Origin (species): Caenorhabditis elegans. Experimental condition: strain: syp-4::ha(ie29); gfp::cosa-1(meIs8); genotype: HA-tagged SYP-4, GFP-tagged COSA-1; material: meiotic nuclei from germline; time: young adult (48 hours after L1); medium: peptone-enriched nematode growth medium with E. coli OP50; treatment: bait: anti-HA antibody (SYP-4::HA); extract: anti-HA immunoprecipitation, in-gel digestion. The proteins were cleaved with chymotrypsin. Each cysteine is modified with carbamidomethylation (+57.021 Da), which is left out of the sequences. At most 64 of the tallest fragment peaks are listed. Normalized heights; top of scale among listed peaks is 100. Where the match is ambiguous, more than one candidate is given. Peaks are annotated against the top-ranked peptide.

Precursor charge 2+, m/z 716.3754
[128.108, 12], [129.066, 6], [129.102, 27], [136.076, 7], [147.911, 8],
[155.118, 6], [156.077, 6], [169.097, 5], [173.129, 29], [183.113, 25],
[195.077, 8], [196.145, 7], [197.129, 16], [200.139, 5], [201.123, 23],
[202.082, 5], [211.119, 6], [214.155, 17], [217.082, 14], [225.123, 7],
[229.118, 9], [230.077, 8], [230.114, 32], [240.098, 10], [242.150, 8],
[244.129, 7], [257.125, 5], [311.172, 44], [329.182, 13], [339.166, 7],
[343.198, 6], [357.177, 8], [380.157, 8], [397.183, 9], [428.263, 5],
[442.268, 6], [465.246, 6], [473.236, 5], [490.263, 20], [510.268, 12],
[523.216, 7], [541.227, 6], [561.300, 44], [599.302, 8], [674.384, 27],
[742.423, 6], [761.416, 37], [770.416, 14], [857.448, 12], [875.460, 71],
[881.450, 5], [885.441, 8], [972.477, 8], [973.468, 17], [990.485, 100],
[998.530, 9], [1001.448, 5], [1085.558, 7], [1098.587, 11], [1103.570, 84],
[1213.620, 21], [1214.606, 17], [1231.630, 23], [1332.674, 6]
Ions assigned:
a2 173.129
b2-H2O 183.113
b2 201.123
int NS 202.082
int QL-CO 214.155
y2-H2O 217.082
int LD 229.118
int DN 230.077
int TQ 230.114
int QL 242.150
b3-H2O 311.172
b3 329.182
int TQL 343.198
int QLD 357.177
int SIAR 428.263
b4 442.268
y4-NH3 473.236
y4 490.263
y5 561.300
y6 674.384
y7 761.416
y8-H2O 857.448
y8 875.460
y9-H2O 972.477
y9-NH3 973.468
y9 990.485
y10-H2O 1085.558
b10 1098.587
y10 1103.570
y11-H2O 1213.620
y11-NH3 1214.606
y11 1231.630
y12 1332.674
Interpretation: VTQLDNSIARVES - secure, 99%
Mods: none
Calculated mass: 1430.7365 Da
Precursor mass error: -0.2 ppm
Intensity explained: 75%
From protein: Probable fumarate hydratase, mitochondrial (fum-1, O17214)
Measured neutral mass: 1430.736 Da
Order taken from the database: V11-S13